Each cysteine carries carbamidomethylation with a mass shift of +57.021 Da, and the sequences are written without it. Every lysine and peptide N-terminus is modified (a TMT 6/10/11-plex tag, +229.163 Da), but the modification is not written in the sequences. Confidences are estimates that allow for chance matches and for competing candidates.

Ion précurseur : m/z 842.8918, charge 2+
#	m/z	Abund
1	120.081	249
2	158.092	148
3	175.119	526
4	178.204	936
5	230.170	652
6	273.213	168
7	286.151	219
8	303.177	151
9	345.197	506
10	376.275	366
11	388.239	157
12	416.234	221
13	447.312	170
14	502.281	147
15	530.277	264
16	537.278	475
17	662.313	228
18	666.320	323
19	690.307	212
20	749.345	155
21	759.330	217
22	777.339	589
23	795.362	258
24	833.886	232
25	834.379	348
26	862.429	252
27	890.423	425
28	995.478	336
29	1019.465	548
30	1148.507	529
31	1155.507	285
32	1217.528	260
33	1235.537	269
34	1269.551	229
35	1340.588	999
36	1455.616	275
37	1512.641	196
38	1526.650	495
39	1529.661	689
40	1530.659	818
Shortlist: {"N(deam)ANCSIEESFQR": "99%"}
Modifications: deamidation on N1; Formula: C66[13C]4H110N19[15N]O26S; Share of listed intensity explained: 72%; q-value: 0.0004; Protein: Hydroxymethylglutaryl-CoA lyase, mitochondrial (Hmgcl, P38060); Protein positions: 138-149; Neutral mass: 1683.769 Da; Order taken from the database: none
Ions assigned:
120.08  imm. F
158.09  y1-NH3
175.12  y1
230.17  whole tag
286.15  y2-NH3
303.18  y2
345.20  b1
388.24  a2
416.23  b2
502.28  a3
530.28  b3
537.28  y4
662.31  a4
666.32  y5
690.31  b4
749.35  a5
759.33  b5-H2O
777.34  b5
795.36  y6
833.89  precursor-H2O 2+
834.38  precursor-NH3 2+
862.43  a6
890.42  b6
995.48  y8
1019.47  b7
1148.51  b8
1155.51  y9
1217.53  b9-H2O
1235.54  b9
1269.55  y10
1340.59  y11

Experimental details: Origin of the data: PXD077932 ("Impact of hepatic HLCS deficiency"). Organism(s): Mus musculus. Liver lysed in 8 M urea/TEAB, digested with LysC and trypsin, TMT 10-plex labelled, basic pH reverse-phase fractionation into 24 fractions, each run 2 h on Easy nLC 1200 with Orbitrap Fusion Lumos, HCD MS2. enzyme=trypsin. Peptides were fragmented with HCD and the spectra were recorded on Orbitrap Fusion Lumos.